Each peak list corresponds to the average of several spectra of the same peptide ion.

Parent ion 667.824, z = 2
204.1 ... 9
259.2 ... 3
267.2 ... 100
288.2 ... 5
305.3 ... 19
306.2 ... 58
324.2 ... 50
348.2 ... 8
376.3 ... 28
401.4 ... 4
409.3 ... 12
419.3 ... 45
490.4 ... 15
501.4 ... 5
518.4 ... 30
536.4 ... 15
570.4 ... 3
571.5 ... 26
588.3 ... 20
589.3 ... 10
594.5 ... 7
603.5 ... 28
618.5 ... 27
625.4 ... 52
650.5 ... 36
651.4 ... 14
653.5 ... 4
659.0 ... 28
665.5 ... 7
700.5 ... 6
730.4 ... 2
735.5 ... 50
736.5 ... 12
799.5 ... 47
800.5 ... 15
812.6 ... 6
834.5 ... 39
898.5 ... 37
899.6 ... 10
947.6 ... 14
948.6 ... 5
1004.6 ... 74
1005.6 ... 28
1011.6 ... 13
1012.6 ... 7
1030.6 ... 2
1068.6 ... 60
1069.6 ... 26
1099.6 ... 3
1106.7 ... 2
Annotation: 267.2 is b2, 288.2 is y3-NH3, 305.3 is y3, 306.2 is b3-H2O, 324.2 is b3, 376.3 is y4, 409.3 is a4, 419.3 is b4-H2O, 518.4 is b5-H2O, 536.4 is b5, 594.5 is y11-H2O^2+, 603.5 is y11^2+, 659.0 is prec-H2O^2+, 665.5 is b6-H2O, 799.5 is y7, 800.5 is y7 13C, 812.6 is b7-H2O, 898.5 is y8, 899.6 is y8 13C, 1011.6 is y9, 1030.6 is b9, 1068.6 is y10, 1069.6 is y10 13C, 1099.6 is b10-H2O
Best hit: EHGLVFM(ox)EASAK
Confidence: 99%
Alternative assignments: none in contention
Bond coverage: 7 of 11

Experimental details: Organism(s): Zea mays. The spectra were recorded with HCD fragmentation. Fragment tolerance: 0.5 m/z.